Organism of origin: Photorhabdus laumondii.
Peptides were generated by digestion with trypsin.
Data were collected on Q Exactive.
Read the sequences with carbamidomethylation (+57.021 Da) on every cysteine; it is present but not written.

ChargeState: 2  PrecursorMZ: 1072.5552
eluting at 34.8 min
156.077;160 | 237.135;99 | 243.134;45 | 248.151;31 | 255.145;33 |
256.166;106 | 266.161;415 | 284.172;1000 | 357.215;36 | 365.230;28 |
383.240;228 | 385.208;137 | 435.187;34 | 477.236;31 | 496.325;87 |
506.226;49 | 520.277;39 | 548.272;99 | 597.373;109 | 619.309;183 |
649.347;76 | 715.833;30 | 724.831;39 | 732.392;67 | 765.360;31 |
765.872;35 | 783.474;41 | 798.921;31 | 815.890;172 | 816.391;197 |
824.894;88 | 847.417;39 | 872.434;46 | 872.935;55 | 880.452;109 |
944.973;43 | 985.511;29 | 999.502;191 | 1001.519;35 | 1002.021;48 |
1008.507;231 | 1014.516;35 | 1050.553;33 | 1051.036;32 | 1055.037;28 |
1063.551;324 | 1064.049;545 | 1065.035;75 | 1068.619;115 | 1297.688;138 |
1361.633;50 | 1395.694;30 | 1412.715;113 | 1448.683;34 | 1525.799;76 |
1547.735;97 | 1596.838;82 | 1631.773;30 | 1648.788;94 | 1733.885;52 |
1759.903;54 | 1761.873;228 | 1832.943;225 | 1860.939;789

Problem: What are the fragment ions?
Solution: 284.172 -> y2, 383.240 -> y3, 496.325 -> y4, 597.373 -> y5, 783.474 -> y7, 1068.619 -> y9, 1297.688 -> y11, 649.347 -> y11(2+), 1412.715 -> y12, 1525.799 -> y13, 1596.838 -> y14, 798.921 -> y14(2+), 1759.903 -> y15, 880.452 -> y15(2+), 944.973 -> y16(2+), 1001.519 -> y17(2+), 256.166 -> b3, 385.208 -> b4, 548.272 -> b5, 619.309 -> b6, 732.392 -> b7, 847.417 -> b8, 1361.633 -> b12, 724.831 -> b13(2+), 1547.735 -> b14, 1648.788 -> b15, 824.894 -> b15(2+), 1761.873 -> b16, 1860.939 -> b17, 999.502 -> b18(2+), 266.161 -> y2-H2O, 365.230 -> y3-H2O, 1395.694 -> y12-NH3, 715.833 -> b13-H2O(2+), 765.360 -> b14-H2O(2+), 815.890 -> b15-H2O(2+), 872.434 -> b16-H2O(2+), 357.215 -> a4, 520.277 -> a5, 1733.885 -> a16, 1832.943 -> a17, 1063.551 -> precursor-H2O(2+), 1064.049 -> precursor-NH3(2+), 237.135 -> internal VH, 243.134 -> internal IE, 477.236 -> internal AIEY, 765.872 -> b14-H2O(2+)+i, 816.391 -> b15-H2O(2+)+i, 872.935 -> b16-H2O(2+)+i, 1002.021 -> y17(2+)+i

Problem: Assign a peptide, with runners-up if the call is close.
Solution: AAIEYAIDNDRESVTLVHK
Confidence in the match: very strong, 99%